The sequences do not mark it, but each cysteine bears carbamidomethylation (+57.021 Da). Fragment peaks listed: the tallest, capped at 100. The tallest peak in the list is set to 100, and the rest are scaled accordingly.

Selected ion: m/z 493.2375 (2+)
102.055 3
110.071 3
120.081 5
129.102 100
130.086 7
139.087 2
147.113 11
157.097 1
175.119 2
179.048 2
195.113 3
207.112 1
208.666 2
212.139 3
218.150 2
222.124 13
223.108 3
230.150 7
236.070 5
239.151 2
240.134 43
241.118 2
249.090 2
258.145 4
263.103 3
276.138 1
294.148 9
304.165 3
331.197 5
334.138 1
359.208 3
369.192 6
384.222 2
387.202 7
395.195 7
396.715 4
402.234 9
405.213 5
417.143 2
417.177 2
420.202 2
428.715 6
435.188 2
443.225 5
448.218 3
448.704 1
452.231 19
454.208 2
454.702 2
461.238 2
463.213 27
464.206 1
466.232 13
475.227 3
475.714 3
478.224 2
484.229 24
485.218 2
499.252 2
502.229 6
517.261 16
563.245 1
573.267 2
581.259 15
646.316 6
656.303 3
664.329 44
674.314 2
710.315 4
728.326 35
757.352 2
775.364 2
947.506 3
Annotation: 147.113 y1 +K | 294.148 y2 +M(+15.99) | 395.195 y3 +T | 466.232 y4 +A | 581.259 y5 +D | 728.326 y6 +F | 428.715 y7^2 +K | 258.145 b2 +EK | 405.213 b3 +F | 129.102 y1-H2O | 130.086 y1-NH3 | 276.138 y2-H2O | 331.197 y3-CH4SO | 402.234 y4-CH4SO | 448.218 y4-H2O | 517.261 y5-CH4SO | 563.245 y5-H2O | 664.329 y6-CH4SO | 710.315 y6-H2O | 396.715 y7-CH4SO^2 | 420.202 y7-NH3^2 | 240.134 b2-H2O | 241.118 b2-NH3 | 387.202 b3-H2O | 502.229 b4-H2O | 573.267 b5-H2O | 674.314 b6-H2O | 775.364 b7-CH4SO | 102.055 a1 | 230.150 a2 | 461.238 parent-CH4SO^2 | 484.229 parent-H2O^2 | 334.138 internal FDA | 435.188 internal FDAT | 120.081 imm. F
Call: EKFDATM(+15.99)K
Est. probability: 0.99
Lower-ranked matches: n/a
Modifications: oxidation on M7 | Error: +1.8 ppm | Explained intensity: 74% | Source protein: Carnitine O-palmitoyltransferase 2, mitochondrial (CPT2, P23786) | Location: 432-439 | Order taken from the database: none

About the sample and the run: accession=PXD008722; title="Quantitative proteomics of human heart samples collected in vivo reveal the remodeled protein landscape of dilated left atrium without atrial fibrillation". Derived from Homo sapiens. Sample conditions: material: right atrium biopsy; clinical group: mitral valve regurgitation; fraction: 6. Protease used: trypsin. Note that the data were acquired on Q Exactive with HCD fragmentation.